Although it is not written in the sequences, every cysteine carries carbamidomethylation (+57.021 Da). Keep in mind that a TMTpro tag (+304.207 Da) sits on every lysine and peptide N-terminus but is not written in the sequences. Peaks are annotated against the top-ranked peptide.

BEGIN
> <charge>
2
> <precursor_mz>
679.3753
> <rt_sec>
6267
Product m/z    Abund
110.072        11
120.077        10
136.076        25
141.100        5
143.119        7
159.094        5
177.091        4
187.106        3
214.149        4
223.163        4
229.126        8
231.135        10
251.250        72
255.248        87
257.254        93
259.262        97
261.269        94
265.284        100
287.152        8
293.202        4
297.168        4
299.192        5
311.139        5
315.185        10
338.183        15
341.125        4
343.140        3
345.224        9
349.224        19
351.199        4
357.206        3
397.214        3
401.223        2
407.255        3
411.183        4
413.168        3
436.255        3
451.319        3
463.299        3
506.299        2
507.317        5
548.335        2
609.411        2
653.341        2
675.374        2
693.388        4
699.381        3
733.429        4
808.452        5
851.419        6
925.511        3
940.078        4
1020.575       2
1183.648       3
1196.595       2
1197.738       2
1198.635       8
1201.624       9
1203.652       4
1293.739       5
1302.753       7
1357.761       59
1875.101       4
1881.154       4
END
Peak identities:
136.076,imm(Y)
338.183,y2+
436.255,b1+
675.374,b4-H2O+
693.388,b4+
1020.575,b7+
1183.648,b8+
ID: MAVSIVDYR - high, 90%
Modifications: only the fixed ones
Molecular formula: C54[13C]7H101N13[15N]2O17S
Precursor error: -2.6 ppm
Explained intensity: 6%
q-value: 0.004
Observed mass: 1356.736 Da
Residues whose order the peaks leave open: A2-S4, I5-D7

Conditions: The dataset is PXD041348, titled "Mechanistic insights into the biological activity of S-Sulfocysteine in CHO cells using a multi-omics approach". The sample material stems from Cricetulus griseus. The sample: run type: fraction series; strain: CHO-K1 GS; material: cells; extract: tryptic peptides, high pH reversed-phase fraction; fraction: fraction 3. Peptides were generated by digestion with trypsin. The peptides were measured on timsTOF Pro.